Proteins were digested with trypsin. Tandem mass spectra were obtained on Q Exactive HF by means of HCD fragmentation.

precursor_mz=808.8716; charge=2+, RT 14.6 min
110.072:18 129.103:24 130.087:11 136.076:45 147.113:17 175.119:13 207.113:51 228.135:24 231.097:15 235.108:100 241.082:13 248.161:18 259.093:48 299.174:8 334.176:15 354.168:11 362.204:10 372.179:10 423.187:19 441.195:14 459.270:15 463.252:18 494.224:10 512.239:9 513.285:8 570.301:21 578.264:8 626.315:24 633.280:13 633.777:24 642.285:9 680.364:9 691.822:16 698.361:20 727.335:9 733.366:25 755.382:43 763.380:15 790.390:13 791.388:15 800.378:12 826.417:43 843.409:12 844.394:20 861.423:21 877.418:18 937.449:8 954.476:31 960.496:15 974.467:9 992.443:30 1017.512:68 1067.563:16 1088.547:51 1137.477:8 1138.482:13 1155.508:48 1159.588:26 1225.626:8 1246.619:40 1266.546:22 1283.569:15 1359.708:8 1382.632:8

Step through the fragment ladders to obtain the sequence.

From precursor m/z 808.8716 and charge 2+, the neutral mass comes to 1615.729 Da.

y series, read from the C-terminus, starting from water plus a proton (19.018):
y1 147.113: +128.095 = K
y2 248.161: +101.048 = T
y3 362.204: +114.043 = N
y4 463.252: +101.048 = T
y5 626.315: +163.063 = Y
y6 763.380: +137.065 = H
y7 877.418: +114.038 = N
y8 992.443: +115.025 = D
y9 1155.508: +163.065 = Y
y10 1283.569: +128.061 = Q
y11 1382.632: +99.063 = V
Delta (MH+ - last y): 234.10 = possibly A + Y, or F + S, or H + P

b series (read from the N-terminus; start 1.007, a proton):
b2 235.108: +234.101 = possibly A + Y, or F + S, or H + P
b3 334.176: +99.068 = V

The steps fix <234.101>VQYDNHYTNTK, where a mass stands for residues that they leave open.

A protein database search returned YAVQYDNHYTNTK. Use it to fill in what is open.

- YA: calculated 234.100, observed 234.101
Its calculated mass is 1615.727 Da, and the precursor gives 1615.729.

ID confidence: very high, 99%
Peaks accounted for: H immonium = 110.072, y1-H2O = 129.103, y1-NH3 = 130.087, Y immonium = 136.076, y1 = 147.113, a2 = 207.113, internal VQ = 228.135, b2 = 235.108, y2 = 248.161, internal AVQ = 299.174, b3 = 334.176, y3 = 362.204, y4 = 463.252, y9²⁺ = 578.264, y5 = 626.315, y10-H2O²⁺ = 633.280, y10-NH3²⁺ = 633.777, y10²⁺ = 642.285, y11²⁺ = 691.822, y12²⁺ = 727.335, y6 = 763.380, y7 = 877.418, y8 = 992.443, y9-NH3 = 1138.482, y9 = 1155.508, y10-NH3 = 1266.546, y10 = 1283.569, y11 = 1382.632